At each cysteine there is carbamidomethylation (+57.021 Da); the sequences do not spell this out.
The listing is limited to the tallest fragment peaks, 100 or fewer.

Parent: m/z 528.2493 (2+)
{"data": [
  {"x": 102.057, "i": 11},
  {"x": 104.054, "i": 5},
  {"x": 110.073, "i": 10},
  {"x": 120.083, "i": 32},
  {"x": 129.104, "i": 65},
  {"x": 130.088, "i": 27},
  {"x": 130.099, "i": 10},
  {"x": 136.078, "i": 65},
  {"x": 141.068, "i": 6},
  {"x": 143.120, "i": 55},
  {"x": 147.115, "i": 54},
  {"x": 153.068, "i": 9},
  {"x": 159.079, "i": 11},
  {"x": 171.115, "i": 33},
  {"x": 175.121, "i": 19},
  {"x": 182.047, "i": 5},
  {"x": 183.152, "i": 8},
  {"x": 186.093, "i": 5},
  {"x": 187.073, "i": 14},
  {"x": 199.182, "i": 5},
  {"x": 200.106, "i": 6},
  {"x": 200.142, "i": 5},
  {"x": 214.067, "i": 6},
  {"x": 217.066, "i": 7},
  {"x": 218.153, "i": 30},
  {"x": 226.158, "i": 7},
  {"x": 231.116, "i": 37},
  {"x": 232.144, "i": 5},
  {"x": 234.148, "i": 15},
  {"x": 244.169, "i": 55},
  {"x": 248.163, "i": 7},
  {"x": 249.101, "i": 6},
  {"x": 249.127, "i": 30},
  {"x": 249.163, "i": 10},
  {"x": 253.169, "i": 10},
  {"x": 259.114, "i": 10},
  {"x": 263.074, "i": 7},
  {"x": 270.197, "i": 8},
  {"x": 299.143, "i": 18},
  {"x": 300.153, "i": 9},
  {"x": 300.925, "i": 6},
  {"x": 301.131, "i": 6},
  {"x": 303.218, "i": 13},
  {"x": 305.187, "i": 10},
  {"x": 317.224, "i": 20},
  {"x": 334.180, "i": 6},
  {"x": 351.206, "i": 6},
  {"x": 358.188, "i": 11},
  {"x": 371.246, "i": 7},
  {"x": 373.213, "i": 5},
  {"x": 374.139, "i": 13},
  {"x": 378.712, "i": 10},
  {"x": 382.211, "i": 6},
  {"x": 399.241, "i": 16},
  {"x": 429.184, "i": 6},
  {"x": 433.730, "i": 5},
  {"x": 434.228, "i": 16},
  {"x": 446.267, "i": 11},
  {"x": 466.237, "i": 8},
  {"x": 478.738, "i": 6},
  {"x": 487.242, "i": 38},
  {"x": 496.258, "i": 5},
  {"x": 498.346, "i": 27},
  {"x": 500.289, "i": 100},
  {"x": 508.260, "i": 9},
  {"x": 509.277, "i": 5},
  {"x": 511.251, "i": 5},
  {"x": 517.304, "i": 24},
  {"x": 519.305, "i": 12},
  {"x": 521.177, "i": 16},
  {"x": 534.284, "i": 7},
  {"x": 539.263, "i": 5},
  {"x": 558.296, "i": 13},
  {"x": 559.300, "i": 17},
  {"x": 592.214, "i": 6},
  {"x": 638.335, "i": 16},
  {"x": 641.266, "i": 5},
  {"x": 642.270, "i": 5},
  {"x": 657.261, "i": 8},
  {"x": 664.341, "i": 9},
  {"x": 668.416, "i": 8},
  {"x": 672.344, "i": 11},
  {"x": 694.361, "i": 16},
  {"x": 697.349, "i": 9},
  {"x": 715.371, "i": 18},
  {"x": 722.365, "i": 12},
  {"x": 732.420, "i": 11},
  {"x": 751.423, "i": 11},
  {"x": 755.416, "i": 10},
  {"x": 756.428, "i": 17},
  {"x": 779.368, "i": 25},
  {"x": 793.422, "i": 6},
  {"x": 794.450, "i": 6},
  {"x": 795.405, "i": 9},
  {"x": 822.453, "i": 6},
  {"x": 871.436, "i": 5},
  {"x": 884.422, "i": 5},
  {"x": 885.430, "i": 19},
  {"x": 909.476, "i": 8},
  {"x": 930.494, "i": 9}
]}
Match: EFDM[Oxidation]AEVAK [0.99]
Molecular formula: C45H70N10O17S; Error: +18.9 ppm; Backbone bonds with an ion: 7 of 8; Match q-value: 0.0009; Protein match: ATP-dependent 6-phosphofructokinase (pfkA, A0AAW9JY02); Location: 195-203; Organism: Carnobacterium maltaromaticum; Stretches of unproven order: E1-F2
Assigned peaks: a1 102.057 | Imm-M 104.054 | Imm-F 120.083 | y1-H2O 129.104 | y1-NH3 130.088 | y1 147.115 | y2-H2O 200.142 | y2 218.153 | a2 249.127 | b2-H2O 259.114 | y3 317.224 | b3-H2O 374.139 | y4 446.267 | y5 517.304 | b4-H2O 521.177 | b5-H2O 592.214 | y6 664.341 | y7-CH4SO 715.371 | y7 779.368

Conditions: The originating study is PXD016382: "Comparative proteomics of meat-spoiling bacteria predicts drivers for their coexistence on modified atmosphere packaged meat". Five meat-spoiling bacteria (Brochothrix thermosphacta and four lactic acid bacteria of the genera Carnobacterium and Leuconostoc) were grown in a meat simulation medium under constant aeration with air, 100% N2, 30% CO2/70% O2 or 30% CO2/70% N2. The study asks how oxygen and carbon dioxide reshape each species' proteome, using label-free quantitative proteomics of exponential-phase cells from triplicate cultures. Sample details: material: bacterial cells; medium: meat simulation medium; time: exponential growth phase. Cleavage enzyme: trypsin. How were the spectra acquired? On Q Exactive HF-X, using HCD.